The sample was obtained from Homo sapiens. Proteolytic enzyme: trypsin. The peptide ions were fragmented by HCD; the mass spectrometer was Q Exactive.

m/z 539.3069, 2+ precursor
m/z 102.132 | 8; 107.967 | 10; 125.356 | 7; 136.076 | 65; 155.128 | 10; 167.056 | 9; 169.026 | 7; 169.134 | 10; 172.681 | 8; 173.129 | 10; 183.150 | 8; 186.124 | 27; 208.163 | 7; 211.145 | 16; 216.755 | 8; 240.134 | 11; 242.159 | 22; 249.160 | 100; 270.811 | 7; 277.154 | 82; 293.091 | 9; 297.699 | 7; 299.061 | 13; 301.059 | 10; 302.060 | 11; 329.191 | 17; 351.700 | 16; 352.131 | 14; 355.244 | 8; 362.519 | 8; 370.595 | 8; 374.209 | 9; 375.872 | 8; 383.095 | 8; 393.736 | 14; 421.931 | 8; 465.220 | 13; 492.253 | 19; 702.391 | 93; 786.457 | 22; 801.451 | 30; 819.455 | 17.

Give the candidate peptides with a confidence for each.
1. LYVPLYSSK[+8.0142] - 99%

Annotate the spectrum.
155.128: y1
242.159: y2
329.191: y3
492.253: y4
702.391: y6
351.700: y6²⁺
801.451: y7
277.154: b2
249.160: a2
183.150: internal PL-CO
211.145: internal PL
374.209: internal PLY
136.076: immonium Y

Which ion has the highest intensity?
At m/z 249.160 the ion is a2, which denotes the first 2 residues (LY), charge 1+, minus CO.

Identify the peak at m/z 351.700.
The identity of the m/z 351.700 peak is y6²⁺: the last 6 residues (PLYSSK), charge 2+.